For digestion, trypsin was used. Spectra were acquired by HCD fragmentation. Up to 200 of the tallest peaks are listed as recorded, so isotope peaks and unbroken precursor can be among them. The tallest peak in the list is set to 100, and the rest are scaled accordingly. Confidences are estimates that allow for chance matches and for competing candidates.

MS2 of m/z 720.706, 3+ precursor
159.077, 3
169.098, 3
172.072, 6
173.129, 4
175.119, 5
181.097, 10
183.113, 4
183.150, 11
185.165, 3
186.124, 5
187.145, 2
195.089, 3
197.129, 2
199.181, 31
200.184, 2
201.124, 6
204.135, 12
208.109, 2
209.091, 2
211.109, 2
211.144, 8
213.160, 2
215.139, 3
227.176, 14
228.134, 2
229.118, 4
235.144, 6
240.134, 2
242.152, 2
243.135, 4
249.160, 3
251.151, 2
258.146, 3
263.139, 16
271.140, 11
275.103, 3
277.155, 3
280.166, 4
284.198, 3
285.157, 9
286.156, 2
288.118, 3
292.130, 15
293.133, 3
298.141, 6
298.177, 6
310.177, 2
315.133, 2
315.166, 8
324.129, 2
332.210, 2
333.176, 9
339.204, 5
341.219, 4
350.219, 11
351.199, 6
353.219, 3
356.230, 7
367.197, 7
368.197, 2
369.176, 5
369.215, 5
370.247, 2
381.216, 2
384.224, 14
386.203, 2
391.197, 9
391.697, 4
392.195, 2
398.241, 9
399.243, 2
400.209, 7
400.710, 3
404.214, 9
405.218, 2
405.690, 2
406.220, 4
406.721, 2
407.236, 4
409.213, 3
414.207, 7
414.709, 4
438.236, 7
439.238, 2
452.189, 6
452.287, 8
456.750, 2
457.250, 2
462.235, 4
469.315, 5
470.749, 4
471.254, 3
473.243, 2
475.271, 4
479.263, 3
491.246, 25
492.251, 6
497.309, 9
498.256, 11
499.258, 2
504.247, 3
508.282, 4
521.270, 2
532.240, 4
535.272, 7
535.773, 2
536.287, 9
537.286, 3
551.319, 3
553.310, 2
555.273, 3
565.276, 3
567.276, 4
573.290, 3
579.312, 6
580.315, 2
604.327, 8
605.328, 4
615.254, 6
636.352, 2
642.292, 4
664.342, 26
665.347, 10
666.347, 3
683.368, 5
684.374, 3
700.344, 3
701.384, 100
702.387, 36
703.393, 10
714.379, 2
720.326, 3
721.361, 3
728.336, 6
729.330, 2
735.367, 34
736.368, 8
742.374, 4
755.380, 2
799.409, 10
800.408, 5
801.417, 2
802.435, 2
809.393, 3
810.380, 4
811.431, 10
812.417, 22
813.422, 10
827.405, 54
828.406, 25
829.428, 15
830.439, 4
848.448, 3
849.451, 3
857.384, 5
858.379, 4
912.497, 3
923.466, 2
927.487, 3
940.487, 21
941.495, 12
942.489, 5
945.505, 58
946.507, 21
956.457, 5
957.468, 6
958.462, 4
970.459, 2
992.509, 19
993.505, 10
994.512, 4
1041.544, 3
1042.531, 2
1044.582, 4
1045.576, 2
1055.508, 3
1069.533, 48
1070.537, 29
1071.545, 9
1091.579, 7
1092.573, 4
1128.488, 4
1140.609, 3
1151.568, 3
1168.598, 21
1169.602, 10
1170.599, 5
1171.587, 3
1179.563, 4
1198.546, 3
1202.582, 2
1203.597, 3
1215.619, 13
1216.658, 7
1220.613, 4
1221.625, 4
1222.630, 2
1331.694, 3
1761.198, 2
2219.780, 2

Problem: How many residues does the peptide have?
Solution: 19 amino acid residues.

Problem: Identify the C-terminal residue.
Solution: K = lysine.

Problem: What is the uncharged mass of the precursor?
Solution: Using (m/z − 1.00728) × 3, the mass is 2159.096 Da.

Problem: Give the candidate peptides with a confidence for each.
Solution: VLHGEQYIEVYQPLSAEGK
P(correct): 0.99
Not ruled out: none close

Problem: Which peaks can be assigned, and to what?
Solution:
- internal-SA, 159.08
- internal-LS-CO, 173.13
- internal-LS-H2O, 183.11
- internal-PL-CO, 183.15
- a2, 185.17
- y2-H2O, 186.12
- internal-HG, 195.09
- internal-LS, 201.12
- y2, 204.14
- internal-EV-H2O, 211.11
- internal-PL, 211.14
- b2, 213.16
- internal-IE-CO, 215.14
- internal-EV, 229.12
- internal-VY-CO, 235.14
- internal-IE, 243.14
- internal-YI-CO, 249.16
- internal-LH, 251.15
- internal-VY, 263.14
- internal-YI, 277.16
- internal-PLS-H2O, 280.17
- internal-SAE, 288.12
- internal-QY, 292.13
- internal-QY M+1, 293.13
- internal-PLS, 298.18
- internal-GEQ, 315.13
- y3-H2O, 315.17
- internal-HGE, 324.13
- b3-H2O, 332.21
- y3, 333.18
- internal-QPL, 339.20
- b3, 350.22
- y7^2+, 351.20
- internal-PLSA, 369.22
- y4-H2O, 386.20
- internal-VYQ, 391.20
- y4, 404.21
- y4 M+1, 405.22
- b7-NH3^2+, 405.69
- y8-H2O^2+, 406.22
- y8-H2O^2+ M+1, 406.72
- b4, 407.24
- b7^2+, 414.21
- b7^2+ M+1, 414.71
- internal-HGEQ, 452.19
- b8-NH3^2+, 462.24
- b8^2+, 470.75
- b8^2+ M+1, 471.25
- y5-H2O, 473.24
- y5, 491.25
- y5 M+1, 492.25
- internal-PLSAE, 498.26
- internal-PLSAE M+1, 499.26
- b9^2+, 535.27
- b9^2+ M+1, 535.77
- b5, 536.29
- b5 M+1, 537.29
- y6, 604.33
- y6 M+1, 605.33
- b6, 664.34
- b6 M+1, 665.35
- b6 M+2, 666.35
- y7-H2O, 683.37
- y7-H2O M+1, 684.37
- y7, 701.38
- y7 M+1, 702.39
- y7 M+2, 703.39
- a7, 799.41
- a7 M+1, 800.41
- a7 M+2, 801.42
- b7-H2O, 809.39
- b7-NH3, 810.38
- y8-H2O, 811.43
- y8-NH3, 812.42
- y8-NH3 M+1, 813.42
- b7, 827.41
- b7 M+1, 828.41
- y8, 829.43
- y8 M+1, 830.44
- a8, 912.50
- b8-NH3, 923.47
- b8, 940.49
- b8 M+1, 941.50
- b17-NH3^2+, 970.46
- y9, 992.51
- y9 M+1, 993.51
- y9 M+2, 994.51
- a9, 1041.54
- b9, 1069.53
- b9 M+1, 1070.54
- b9 M+2, 1071.55
- y10, 1091.58
- y10 M+1, 1092.57
- a10, 1140.61
- b10-NH3, 1151.57
- b10, 1168.60
- b10 M+1, 1169.60
- b10 M+2, 1170.60
- y11-NH3, 1203.60
- y11, 1220.61
- y11 M+1, 1221.63
- y11 M+2, 1222.63
Apparently also in the isolation window: IIGNVPLPAEAYGK [z=2] - b2 227.18, b3 284.20, y3 367.20, b4 398.24, y4 438.24, b5 497.31, y5 567.28, y7 735.37, y8 848.45, y9 945.51